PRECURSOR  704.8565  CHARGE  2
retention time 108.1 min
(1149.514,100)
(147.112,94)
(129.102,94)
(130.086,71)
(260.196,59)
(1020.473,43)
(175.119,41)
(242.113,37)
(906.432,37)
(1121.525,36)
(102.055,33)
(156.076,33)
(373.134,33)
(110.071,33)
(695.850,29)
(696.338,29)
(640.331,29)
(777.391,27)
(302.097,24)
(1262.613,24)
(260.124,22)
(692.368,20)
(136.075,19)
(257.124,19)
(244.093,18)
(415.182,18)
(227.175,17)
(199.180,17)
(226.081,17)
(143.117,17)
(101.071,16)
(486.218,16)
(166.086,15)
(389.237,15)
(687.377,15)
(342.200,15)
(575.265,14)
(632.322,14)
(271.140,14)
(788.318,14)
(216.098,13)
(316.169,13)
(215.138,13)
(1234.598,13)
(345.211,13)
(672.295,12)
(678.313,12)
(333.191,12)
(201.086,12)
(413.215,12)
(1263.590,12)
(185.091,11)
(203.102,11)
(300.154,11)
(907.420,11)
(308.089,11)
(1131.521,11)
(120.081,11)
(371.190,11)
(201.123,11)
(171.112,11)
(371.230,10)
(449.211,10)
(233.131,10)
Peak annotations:
| m/z | ion |
|---|---|
| 147.112 | y1 +K |
| 260.196 | y2 +L |
| 389.237 | y3 +E |
| 632.322 | y5 +EN |
| 640.331 | y10 2+ |
| 449.211 | b3 +EYR |
| 678.313 | b5 +QT |
| 777.391 | b6 +V |
| 906.432 | b7 +E |
| 1020.473 | b8 +N |
| 1149.514 | b9 +E |
| 575.265 | b9 2+ |
| 1262.613 | b10 +L |
| 129.102 | y1-H2O |
| 130.086 | y1-NH3 |
| 371.230 | y3-H2O |
| 1131.521 | b9-H2O |
| 102.055 | a1 |
| 1121.525 | a9 |
| 1234.598 | a10 |
| 695.850 | parent-H2O 2+ |
| 696.338 | parent-NH3 2+ |
| 201.123 | int TV |
| 216.098 | int EN-CO |
| 226.081 | int EN-H2O |
| 244.093 | int EN |
| 373.134 | int ENE |
| 486.218 | int ENEL |
| 101.071 | Imm-Q |
| 136.075 | Imm-Y |
ID: EYRQTVENELK
Probability correct: 99%
PTMs: none
Molecular formula: C60H97N17O22
Bond coverage: 8 of 10
Precursor neutral mass: 1407.698 Da
Order not shown by the fragments: Y2-R3, Q4-T5

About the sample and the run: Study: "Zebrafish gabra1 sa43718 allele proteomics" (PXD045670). The sample derives from Danio rerio. Sample details: material: whole brain homogenate. Digestion: trypsin. Instrument of acquisition: Q Exactive.